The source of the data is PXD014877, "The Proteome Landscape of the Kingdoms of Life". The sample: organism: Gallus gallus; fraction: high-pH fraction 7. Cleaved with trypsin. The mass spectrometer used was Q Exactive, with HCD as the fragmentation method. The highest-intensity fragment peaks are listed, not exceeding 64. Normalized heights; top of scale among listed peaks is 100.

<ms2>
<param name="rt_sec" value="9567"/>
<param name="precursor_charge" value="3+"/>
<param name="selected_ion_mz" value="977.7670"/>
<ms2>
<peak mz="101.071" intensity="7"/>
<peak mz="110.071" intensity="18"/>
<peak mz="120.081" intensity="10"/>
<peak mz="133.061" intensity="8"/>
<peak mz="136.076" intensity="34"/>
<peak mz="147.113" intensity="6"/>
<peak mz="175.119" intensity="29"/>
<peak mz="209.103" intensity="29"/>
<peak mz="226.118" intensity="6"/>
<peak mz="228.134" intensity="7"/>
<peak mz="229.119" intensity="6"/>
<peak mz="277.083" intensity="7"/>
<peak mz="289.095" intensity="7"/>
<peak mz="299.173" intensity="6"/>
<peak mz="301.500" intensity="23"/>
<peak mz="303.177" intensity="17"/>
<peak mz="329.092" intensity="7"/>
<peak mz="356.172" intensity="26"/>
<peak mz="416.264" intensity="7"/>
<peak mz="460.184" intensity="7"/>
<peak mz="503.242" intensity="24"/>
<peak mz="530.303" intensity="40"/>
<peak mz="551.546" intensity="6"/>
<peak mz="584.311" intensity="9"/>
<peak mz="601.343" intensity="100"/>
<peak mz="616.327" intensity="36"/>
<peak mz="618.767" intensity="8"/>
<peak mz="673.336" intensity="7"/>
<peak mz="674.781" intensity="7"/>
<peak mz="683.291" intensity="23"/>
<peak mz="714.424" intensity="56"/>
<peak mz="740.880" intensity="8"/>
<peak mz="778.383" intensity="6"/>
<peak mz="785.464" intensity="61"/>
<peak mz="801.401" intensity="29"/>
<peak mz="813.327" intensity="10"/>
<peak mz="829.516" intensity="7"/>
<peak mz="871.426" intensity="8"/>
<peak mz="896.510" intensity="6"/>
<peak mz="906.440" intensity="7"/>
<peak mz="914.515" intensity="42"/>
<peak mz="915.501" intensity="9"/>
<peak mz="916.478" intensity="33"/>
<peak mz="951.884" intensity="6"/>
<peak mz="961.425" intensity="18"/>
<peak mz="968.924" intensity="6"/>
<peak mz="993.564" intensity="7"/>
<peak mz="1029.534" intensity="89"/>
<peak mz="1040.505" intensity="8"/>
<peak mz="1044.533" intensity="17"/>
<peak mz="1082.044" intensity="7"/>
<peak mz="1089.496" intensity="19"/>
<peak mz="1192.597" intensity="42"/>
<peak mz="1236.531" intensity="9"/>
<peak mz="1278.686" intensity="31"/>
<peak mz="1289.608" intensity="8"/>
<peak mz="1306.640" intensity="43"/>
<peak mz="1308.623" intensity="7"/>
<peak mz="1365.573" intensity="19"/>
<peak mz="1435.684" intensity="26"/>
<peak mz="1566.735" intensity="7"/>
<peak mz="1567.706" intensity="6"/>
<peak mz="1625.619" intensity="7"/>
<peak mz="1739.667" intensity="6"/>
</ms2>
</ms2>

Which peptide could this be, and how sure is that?
  AHFFLGQC[Carbamidomethyl]QM[Oxidation]EMENYDEAIANLQR	99%

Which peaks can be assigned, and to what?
{"601.34": "y5+", "1029.53": "y9+", "785.46": "y7+", "714.42": "y6+", "1306.64": "y11+", "914.52": "y8+", "1192.60": "y10+", "530.30": "y4+", "616.33": "b5+", "136.08": "imm(Y)", "175.12": "y1+", "209.10": "b2+", "801.40": "b7+", "356.17": "b3+", "1435.68": "y12+", "503.24": "b4+", "683.29": "b11++", "1089.50": "b9+", "1365.57": "b11+", "110.07": "imm(H)", "303.18": "y2+", "813.33": "b13++", "120.08": "imm(F)", "584.31": "y5-NH3+", "1236.53": "b10+", "618.77": "b10++", "1289.61": "y11-NH3+", "1566.74": "y13+", "674.78": "b11-NH3++", "277.08": "internal M[Oxidation]E", "289.10": "internal QC[Carbamidomethyl]", "101.07": "imm(Q)", "416.26": "y3+", "228.13": "internal NL", "951.88": "b15++", "299.17": "internal LGQ"}

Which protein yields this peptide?
E3 ubiquitin-protein ligase CHIP (STUB1, Q5ZHY5, Gallus gallus), residues 106 to 129.

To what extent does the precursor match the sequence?
Using the theoretical m/z of 977.7668, one obtains an error of +0.2 ppm.

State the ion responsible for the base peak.
m/z 601.343 represents y5+, namely the last 5 residues (ANLQR), charge 1+.